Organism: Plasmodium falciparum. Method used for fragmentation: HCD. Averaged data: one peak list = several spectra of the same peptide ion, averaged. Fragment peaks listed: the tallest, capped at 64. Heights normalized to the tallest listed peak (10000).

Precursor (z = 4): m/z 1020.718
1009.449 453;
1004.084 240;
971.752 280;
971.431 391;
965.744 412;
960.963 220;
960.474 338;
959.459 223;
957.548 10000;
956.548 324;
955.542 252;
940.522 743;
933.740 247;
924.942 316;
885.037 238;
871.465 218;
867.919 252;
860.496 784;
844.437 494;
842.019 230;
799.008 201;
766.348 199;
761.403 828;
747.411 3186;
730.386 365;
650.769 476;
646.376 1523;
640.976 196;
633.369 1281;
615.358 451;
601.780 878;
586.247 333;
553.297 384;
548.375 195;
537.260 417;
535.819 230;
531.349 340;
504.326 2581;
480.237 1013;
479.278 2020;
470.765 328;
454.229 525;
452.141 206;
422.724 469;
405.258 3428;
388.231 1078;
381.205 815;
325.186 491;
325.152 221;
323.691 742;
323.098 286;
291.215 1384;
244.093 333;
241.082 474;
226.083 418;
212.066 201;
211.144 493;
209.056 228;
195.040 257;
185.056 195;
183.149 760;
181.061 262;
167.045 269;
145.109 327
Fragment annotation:
957.55  y7
405.26  y2
747.41  y5
504.33  y3
479.28  y7++
646.38  b3
291.22  y1
633.37  y4
388.23  y2-NH3
480.24  b6-H3PO4++
601.78  b8-H3PO4++
761.40  b4
381.21  b4++
860.50  y6
183.15  internal IP-CO
940.52  y7-NH3
323.69  b3++
454.23  internal PINE
844.44  b5-H3PO4
211.14  internal IP
325.19  internal NIP
650.77  b8++
422.72  b5-H3PO4++
1009.45  b13++
615.36  y4-H2O
226.08  internal NE-H2O
537.26  b7-H3PO4++
553.30  internal PINEV
730.39  y5-NH3
531.35  b2
586.25  b7++
244.09  internal NE
470.77  y7-NH3++
145.11  cleaved tag
924.94  b12-H3PO4++
867.92  b11-H3PO4++
1004.08  b21+++
885.04  b18+++
535.82  y8++
842.02  b17+++
959.46  b6-H3PO4
799.01  b16+++
Ranking:
1. [iTRAQ4plex]-K[iTRAQ4plex]NDDT[Phospho]DNEMEK[iTRAQ4plex]NAFDDEEENNIPINEVNK[iTRAQ4plex] - secure, 99%
Modified residues: an iTRAQ 4-plex tag on the N-terminus, an iTRAQ 4-plex tag on K1, phosphorylation on T5, an iTRAQ 4-plex tag on K11 and an iTRAQ 4-plex tag on K29
Molecular formula: C155[13C]12H264N43[15N]4O67PS
Calculated monoisotopic mass: 4078.8438 Da
Backbone bonds with an ion: 17 of 28